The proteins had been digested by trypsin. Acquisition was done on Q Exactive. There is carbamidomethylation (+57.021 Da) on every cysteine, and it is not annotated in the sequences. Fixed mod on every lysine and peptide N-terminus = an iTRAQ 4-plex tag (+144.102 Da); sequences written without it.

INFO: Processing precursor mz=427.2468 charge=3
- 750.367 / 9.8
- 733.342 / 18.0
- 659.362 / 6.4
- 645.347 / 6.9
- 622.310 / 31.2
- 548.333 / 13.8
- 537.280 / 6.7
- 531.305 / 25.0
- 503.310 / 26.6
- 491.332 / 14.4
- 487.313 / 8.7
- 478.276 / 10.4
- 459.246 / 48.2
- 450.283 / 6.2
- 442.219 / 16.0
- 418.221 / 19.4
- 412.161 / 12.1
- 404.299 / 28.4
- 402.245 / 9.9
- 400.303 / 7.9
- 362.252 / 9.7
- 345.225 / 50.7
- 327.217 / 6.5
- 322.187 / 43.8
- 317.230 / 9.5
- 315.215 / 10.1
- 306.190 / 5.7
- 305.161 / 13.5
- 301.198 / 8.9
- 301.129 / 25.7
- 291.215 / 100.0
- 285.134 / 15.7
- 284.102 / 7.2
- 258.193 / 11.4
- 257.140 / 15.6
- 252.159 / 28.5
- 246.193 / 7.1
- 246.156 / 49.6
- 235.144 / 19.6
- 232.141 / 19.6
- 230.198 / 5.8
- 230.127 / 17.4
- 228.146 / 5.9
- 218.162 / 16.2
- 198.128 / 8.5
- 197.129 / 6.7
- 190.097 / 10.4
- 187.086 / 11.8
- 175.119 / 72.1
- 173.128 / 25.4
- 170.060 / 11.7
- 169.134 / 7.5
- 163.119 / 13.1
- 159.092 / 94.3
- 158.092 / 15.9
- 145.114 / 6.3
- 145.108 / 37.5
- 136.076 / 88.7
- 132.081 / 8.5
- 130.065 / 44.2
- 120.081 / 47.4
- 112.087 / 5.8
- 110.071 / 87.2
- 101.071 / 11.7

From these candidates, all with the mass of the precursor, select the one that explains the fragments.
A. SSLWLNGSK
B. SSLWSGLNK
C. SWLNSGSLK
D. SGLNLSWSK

C
The number of matched b and y ions is 2 for A, 2 for B, 7 for C and 3 for D.

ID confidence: firm
Peaks accounted for: 145.108 (intact tag), 159.092 (imm(W)), 232.141 (b1), 291.215 (y1), 404.299 (y2), 418.221 (b2), 491.332 (y3), 503.310 (a3), 531.305 (b3), 645.347 (b4)